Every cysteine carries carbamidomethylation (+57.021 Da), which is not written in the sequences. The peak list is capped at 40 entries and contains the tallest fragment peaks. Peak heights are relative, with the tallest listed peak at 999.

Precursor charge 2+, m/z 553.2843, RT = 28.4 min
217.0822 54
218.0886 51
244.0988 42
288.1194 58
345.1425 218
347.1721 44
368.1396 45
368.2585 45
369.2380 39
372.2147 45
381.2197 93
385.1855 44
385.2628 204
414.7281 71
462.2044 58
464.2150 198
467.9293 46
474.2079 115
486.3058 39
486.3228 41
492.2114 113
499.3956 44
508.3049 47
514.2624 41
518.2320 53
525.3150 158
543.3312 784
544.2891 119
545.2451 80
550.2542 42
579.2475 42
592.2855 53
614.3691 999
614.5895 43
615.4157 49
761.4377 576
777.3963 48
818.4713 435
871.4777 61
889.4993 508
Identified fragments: y6 at 614.3691; y5 at 543.3312; y7 at 761.4377; y9 at 889.4993; y8 at 818.4713; b4 at 345.1425; y3 at 385.2628; a5 at 464.2150; y5-18 at 525.3150; parent-18^2 at 544.2891; b5-18 at 474.2079; b5 at 492.2114; y7^2 at 381.2197; b6-18 at 545.2451; y9-18 at 871.4777; b3 at 288.1194; b2 at 217.0822; y7-18^2 at 372.2147; int. AGFA at 347.1721; y4 at 486.3058
Match: TDAGFAGTPIR
Confidence: firm
Modifications: none | Molecular formula: C48H76N14O16 | Explained intensity: 84% | Backbone bonds with an ion: 7 of 10 | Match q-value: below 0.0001 | Order not shown by the fragments: T1-D2, P9-R11

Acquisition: The biological material was derived from Arabidopsis thaliana. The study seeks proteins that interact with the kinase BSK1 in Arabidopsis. Recorded for this sample: material: seedlings; time: 10 days; extract: anti-GFP immunoprecipitation. The digestion used trypsin. Acquisition: CID on timsTOF Pro.